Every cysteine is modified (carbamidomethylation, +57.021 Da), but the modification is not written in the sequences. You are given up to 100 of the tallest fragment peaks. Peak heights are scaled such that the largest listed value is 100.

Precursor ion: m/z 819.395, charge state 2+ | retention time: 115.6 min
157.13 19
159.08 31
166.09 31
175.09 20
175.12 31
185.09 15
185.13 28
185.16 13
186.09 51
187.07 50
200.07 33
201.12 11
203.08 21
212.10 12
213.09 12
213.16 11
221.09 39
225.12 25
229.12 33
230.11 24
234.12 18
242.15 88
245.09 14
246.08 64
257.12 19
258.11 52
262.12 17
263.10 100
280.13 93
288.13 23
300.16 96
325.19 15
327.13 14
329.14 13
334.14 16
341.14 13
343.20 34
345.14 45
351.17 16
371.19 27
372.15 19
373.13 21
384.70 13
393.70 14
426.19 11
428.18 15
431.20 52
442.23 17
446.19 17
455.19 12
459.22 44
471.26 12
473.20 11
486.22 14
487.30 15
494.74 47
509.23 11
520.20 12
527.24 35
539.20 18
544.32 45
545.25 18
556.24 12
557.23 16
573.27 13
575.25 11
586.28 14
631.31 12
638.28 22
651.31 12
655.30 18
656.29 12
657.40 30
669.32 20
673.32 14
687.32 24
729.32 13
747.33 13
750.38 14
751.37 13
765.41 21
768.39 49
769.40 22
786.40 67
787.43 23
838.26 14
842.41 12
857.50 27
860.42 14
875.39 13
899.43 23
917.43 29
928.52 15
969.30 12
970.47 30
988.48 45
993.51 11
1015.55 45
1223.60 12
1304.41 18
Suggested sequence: IQTGADTVMALDAANF
Assignment confidence: 99%
Competing matches: none close
Monoisotopic mass: 1636.7767 Da
Intensity explained: 44%
Backbone bonds with an ion: 11 of 15
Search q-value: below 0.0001
Order not fixed by the main ion series: I1-Q2, G4-A5, L11-A13
Peak annotations: 166.09 = y1; 212.10 = int. TGA-H2O; 225.12 = b2-NH3; 230.11 = int. TGA; 242.15 = b2; 257.12 = int. AAN; 258.11 = int. DAA; 262.12 = y2-H2O; 263.10 = y2-NH3; 280.13 = y2; 300.16 = int. ALD; 325.19 = b3-H2O; 334.14 = y3-NH3; 343.20 = b3; 345.14 = int. TGAD; 351.17 = y3; 371.19 = int. ALDA; 372.15 = int. DAAN; 431.20 = int. MALD; 471.26 = b5; 520.20 = y5-NH3; 586.28 = b6; 669.32 = b7-H2O; 687.32 = b7; 768.39 = b8-H2O; 786.40 = b8; 899.43 = b9-H2O; 917.43 = b9; 970.47 = b10-H2O; 988.48 = b10

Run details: Species listed for the study: Alteromonas macleodii and Ruegeria pomeroyi DSS-3. The enzyme used for digestion was trypsin. Instrument of acquisition: Orbitrap Fusion.